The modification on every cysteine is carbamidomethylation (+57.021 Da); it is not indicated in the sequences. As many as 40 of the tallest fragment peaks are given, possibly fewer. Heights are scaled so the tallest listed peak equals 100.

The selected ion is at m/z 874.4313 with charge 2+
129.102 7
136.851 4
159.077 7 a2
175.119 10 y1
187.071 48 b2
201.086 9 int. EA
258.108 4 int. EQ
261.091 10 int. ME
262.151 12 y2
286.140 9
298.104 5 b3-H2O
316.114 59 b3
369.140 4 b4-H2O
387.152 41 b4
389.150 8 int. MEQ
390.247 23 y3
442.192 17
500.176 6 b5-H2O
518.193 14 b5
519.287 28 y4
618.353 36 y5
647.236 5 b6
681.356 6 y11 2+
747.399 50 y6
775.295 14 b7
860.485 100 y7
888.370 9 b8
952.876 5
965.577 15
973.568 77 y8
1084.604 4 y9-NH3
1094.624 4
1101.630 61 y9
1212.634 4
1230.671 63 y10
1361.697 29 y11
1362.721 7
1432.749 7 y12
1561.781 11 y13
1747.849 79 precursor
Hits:
- ADEAMEQILEVEKSR (confident, 99%)
Calculated mass: 1746.8458 Da; Precursor mass error: +1.3 ppm; Explained intensity: 92%; Backbone bonds with an ion: 13 of 14; Organism: Nitrososphaera viennensis; Observed mass: 1746.848 Da

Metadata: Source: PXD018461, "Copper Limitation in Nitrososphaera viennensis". Sample from Nitrososphaera viennensis EN76. Biomass filtered, bead-beating lysis, TRIzol protein extraction, methanol/acetone wash, in-solution Lys-C/trypsin digestion, desalting; 0.5 µg peptides on EASY-Spray C18, label-free DDA HCD on Q Exactive Plus. Sample details: strain: EN76; material: cells; treatment: copper limitation (TETA chelator); time: 13 days; extract: TRIzol protein extract. Proteins were cut into peptides with trypsin. Which instrument? Q Exactive Plus. Charge deconvolution was applied to those fragments whose charge was readable.